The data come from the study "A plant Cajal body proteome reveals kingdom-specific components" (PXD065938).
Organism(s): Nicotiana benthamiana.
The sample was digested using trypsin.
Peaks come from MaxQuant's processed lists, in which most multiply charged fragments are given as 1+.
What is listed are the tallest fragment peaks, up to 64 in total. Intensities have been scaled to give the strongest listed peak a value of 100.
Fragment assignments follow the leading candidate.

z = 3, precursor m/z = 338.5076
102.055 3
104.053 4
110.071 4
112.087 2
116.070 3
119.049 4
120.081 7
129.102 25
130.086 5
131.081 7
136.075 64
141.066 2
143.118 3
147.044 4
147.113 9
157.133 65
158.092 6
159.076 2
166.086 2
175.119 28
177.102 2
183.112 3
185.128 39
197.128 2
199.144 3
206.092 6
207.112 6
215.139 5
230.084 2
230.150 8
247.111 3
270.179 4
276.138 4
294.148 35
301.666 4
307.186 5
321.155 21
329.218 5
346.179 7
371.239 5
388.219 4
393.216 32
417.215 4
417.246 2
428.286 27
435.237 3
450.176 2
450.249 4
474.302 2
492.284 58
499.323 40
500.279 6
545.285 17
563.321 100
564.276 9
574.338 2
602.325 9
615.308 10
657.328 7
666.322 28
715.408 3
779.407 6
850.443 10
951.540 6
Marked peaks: y1 +K (147.11) | y3 +M[Oxidation]R (450.25) | y5 +TD (666.32) | y6 +I (779.41) | y7 +A (850.44) | y1-H2O (129.10) | y1-NH3 (130.09) | y5-CH4SO (602.33) | y6-CH4SO (715.41) | y7-NH3²⁺ (417.22) | a2 (207.11) | immonium M (104.05) | immonium R-NH3 (112.09) | immonium Y (136.08)
Candidate: YAITDM[Oxidation]RK
Reliability: strong, 95%
Theoretical neutral mass: 1012.5012 Da
Intensity explained: 22%
Observed mass: 1012.501 Da
Order taken from the database: T4-D5, M6-R7